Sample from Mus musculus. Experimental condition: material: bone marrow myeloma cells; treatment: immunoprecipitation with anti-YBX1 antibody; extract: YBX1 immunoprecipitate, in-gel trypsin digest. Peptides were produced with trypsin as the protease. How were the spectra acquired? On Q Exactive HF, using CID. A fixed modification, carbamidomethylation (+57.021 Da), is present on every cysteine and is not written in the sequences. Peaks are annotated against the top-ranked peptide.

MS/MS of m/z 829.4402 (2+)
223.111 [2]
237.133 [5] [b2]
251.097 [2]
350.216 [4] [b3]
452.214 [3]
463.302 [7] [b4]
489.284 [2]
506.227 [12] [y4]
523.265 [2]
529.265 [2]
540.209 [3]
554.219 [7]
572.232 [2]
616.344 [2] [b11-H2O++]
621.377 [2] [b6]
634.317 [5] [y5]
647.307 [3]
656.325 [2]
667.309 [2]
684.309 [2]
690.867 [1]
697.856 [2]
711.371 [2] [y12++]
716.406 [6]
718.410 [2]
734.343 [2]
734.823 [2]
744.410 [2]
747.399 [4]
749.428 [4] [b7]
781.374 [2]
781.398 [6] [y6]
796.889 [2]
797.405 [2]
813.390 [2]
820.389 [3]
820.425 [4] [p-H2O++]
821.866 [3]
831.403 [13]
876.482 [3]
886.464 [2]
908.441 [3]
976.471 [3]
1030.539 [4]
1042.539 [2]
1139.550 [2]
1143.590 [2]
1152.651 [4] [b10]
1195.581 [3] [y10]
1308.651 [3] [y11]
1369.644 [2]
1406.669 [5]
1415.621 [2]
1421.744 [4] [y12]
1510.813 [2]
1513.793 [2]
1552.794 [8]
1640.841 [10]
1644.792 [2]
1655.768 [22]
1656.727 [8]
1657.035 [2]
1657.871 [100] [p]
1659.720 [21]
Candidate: HVILGTQQFKPNEF, probability 0.99
PTMs: none
Formula: C77H116N20O21
Matched intensity: 47%
Bonds covered: 8 of 13
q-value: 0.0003
From protein: Eukaryotic translation initiation factor 3 subunit D (Eif3d, O70194)
Termini: one end was not made by the enzyme
Order taken from the database: H1-V2, G5-T6, P11-F14